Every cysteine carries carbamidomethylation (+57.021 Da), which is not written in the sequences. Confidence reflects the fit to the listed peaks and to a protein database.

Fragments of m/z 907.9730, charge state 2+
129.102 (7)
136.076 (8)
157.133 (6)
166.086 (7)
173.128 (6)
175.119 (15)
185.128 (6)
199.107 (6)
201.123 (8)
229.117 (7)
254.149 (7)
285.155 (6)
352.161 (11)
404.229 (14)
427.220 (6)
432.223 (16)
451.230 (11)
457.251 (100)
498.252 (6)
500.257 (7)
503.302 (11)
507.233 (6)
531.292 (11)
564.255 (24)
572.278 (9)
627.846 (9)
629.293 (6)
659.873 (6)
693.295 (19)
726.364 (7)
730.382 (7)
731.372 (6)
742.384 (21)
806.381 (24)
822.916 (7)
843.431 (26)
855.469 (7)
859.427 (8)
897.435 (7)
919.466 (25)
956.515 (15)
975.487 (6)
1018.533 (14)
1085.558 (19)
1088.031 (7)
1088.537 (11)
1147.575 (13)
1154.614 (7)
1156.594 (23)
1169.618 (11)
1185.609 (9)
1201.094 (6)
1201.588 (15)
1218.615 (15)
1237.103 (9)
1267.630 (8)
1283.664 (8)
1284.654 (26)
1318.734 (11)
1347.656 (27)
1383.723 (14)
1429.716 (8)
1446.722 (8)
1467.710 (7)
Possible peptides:
* AGVGFVQAEITGLDPGQR [0.99]
Molecular formula: C79H127N23O26
Calculated mass: 1813.9323 Da
Intensity explained: 44%
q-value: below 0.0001
Precursor neutral mass: 1813.931 Da
Residues the ladder does not order: A1-G4, G12-L13, P15-Q17
Labelled peaks: y4 457.251; y8 843.431; y12 1284.654; y11 1156.594; y7 742.384; y10 1085.558; b5 432.223; y1 175.119; y9 956.515; a5 404.229; y13 1383.723; b6 531.292; y5 572.278; b9 859.427; LD-CO internal 201.123; y12-NH3 1267.630; b8 730.382; LD internal 229.117; b4 285.155
Further peaks fit a co-eluting peptide: GNPTVEAEVLLEGGAM(ox)GR (2+, m/z 908.44): y5 507.233; y6 564.255; y7 693.295; y8 806.381; b9 897.435; y9 919.466; y10 1018.533; y11 1147.575; y12 1218.615; y13 1347.656; y14 1446.722

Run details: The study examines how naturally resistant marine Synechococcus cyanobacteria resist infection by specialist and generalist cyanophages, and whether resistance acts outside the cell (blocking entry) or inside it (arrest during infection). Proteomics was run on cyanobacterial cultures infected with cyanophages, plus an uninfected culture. Conditions of this sample: organism: Synechococcus; treatment: cyanophage infection. The proteins underwent trypsin digestion. The measurements used Q Exactive as the mass spectrometer and HCD for fragmentation.